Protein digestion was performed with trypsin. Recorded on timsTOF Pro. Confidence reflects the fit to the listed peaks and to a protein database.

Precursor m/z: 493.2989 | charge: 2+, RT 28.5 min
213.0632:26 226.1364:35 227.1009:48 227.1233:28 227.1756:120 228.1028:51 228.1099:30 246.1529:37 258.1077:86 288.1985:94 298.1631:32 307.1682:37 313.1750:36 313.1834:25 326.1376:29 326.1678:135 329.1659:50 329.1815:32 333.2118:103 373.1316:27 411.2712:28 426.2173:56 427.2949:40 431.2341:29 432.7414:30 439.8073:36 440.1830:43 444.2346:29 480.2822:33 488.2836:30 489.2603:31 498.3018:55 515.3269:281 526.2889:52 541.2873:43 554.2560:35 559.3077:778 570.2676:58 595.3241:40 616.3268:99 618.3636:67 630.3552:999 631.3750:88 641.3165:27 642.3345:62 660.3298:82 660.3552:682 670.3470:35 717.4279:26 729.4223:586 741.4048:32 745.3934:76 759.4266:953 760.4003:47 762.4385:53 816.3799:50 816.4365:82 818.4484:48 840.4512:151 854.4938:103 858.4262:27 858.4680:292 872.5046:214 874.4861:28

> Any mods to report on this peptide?
Modifications to report: none.

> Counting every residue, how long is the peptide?
9 residues.

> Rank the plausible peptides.
LLVTPEVSK
Confidence in the match: almost certain

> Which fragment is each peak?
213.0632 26 unassigned
226.1364 35 unassigned
227.1009 48 int PE
227.1233 28 unassigned
227.1756 120 b2
228.1028 51 unassigned
228.1099 30 unassigned
246.1529 37 unassigned
258.1077 86 unassigned
288.1985 94 unassigned
298.1631 32 unassigned
307.1682 37 unassigned
313.1750 36 unassigned
313.1834 25 unassigned
326.1376 29 unassigned
326.1678 135 int PEV
329.1659 50 unassigned
329.1815 32 unassigned
333.2118 103 y3
373.1316 27 unassigned
411.2712 28 unassigned
426.2173 56 unassigned
427.2949 40 b4
431.2341 29 unassigned
432.7414 30 unassigned
439.8073 36 unassigned
440.1830 43 unassigned
444.2346 29 unassigned
480.2822 33 unassigned
488.2836 30 unassigned
489.2603 31 unassigned
498.3018 55 unassigned
515.3269 281 unassigned
526.2889 52 unassigned
541.2873 43 y5-H2O
554.2560 35 unassigned
559.3077 778 y5
570.2676 58 unassigned
595.3241 40 unassigned
616.3268 99 unassigned
618.3636 67 unassigned
630.3552 999 unassigned
631.3750 88 unassigned
641.3165 27 unassigned
642.3345 62 y6-H2O
660.3298 82 unassigned
660.3552 682 y6
670.3470 35 unassigned
717.4279 26 unassigned
729.4223 586 unassigned
741.4048 32 y7-H2O
745.3934 76 unassigned
759.4266 953 y7
760.4003 47 unassigned
762.4385 53 unassigned
816.3799 50 unassigned
816.4365 82 unassigned
818.4484 48 unassigned
840.4512 151 unassigned
854.4938 103 y8-H2O
858.4262 27 unassigned
858.4680 292 unassigned
872.5046 214 y8
874.4861 28 unassigned

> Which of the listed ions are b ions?
b2 and b4.